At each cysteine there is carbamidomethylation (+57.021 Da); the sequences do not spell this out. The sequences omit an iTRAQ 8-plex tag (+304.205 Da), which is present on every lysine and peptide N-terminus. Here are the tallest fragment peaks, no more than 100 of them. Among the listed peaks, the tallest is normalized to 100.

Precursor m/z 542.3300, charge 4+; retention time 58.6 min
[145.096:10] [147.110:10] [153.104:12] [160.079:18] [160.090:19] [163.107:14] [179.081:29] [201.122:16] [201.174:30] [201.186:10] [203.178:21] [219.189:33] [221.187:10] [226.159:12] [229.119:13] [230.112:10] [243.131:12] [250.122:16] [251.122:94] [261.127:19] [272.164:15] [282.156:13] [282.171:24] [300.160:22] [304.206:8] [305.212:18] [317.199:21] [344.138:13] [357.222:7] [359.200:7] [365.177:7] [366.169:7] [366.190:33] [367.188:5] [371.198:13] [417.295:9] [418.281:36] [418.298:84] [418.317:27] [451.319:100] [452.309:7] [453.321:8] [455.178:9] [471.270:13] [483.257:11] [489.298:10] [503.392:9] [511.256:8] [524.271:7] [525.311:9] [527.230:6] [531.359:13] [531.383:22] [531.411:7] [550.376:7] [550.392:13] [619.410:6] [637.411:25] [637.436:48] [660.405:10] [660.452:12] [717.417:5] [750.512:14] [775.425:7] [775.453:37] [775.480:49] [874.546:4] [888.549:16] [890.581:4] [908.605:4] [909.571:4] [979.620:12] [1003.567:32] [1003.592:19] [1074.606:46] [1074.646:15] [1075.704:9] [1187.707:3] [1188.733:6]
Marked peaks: y(1) = 451.319 | y(1)²⁺ = 226.159 | y(2) = 550.392 | y(3) = 637.411 | y(4) = 750.512 | y(7) = 979.620 | b(1) = 418.298 | b(2) = 531.383 | b(4) = 775.453 | b(5) = 888.549 | b(6) = 1003.567 | b(7) = 1074.606 | b(8) = 1187.707 | y(3)-H2O = 619.410 | y(6)-H2O = 890.581 | a(2) = 503.392 | internal GTI = 272.164 | internal DALA = 371.198 | intact tag = 305.212
Suggested sequence: LLEDLDALAGTISVK, probability 99%
Modifications: only the fixed ones
Calculated mass: 2165.2769 Da
Backbone bonds with an ion: 11 of 14
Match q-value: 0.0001
Stretches of unproven order: E3-D4, A9-T11

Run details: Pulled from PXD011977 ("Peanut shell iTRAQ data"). Species sampled: Arachis hypogaea. Conditions of this sample: run type: fraction series; material: shell; extract: high-pH reversed-phase peptide fraction; itraq channels: mixed treatment conditions. Digestion protease: trypsin. The instrument was TripleTOF 5600.